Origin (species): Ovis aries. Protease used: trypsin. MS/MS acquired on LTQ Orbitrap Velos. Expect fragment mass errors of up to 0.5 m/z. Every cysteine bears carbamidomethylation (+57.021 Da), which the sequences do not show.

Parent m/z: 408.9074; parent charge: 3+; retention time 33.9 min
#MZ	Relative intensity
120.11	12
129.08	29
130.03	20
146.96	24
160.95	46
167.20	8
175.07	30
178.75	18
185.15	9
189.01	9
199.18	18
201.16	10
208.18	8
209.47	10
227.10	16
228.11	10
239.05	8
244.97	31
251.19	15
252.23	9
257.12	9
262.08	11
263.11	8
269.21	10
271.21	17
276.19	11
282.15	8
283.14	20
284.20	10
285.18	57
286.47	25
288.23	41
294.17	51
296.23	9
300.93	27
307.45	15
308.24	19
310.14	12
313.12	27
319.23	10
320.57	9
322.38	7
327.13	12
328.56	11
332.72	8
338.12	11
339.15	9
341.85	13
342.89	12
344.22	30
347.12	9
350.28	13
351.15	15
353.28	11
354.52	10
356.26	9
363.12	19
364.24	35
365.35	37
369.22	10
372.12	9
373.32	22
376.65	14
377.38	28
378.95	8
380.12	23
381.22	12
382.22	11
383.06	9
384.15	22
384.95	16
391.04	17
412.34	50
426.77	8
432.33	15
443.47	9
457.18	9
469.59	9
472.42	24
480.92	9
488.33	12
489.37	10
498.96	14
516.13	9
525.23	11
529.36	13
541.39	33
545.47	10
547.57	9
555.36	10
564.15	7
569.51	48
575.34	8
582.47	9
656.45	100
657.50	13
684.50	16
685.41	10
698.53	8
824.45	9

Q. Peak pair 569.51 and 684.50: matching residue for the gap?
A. The difference is 114.99, which corresponds to aspartate (D), residue mass 115.03.

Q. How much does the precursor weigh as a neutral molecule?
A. Subtract 1.00728 from the m/z and multiply the result by 3: 1223.700 Da.

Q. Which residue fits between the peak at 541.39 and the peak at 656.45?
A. The spacing of 115.06 matches aspartate (D), whose residue mass is 115.03.

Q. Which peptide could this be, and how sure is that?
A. RGVVEDPALIR 99%

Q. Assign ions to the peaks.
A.
b6	656.45
y5²⁺ or a3	285.18
b4	412.34
y5	569.51
y2	288.23
b5	541.39
y1	175.07
b7²⁺	377.38
y4	472.42
b5²⁺ or y2-NH3	271.21
y6	684.50
b6 M+1	657.50
b3-NH3	296.23
b8	824.45

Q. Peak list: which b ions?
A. b4, b5, b6, b7 and b8.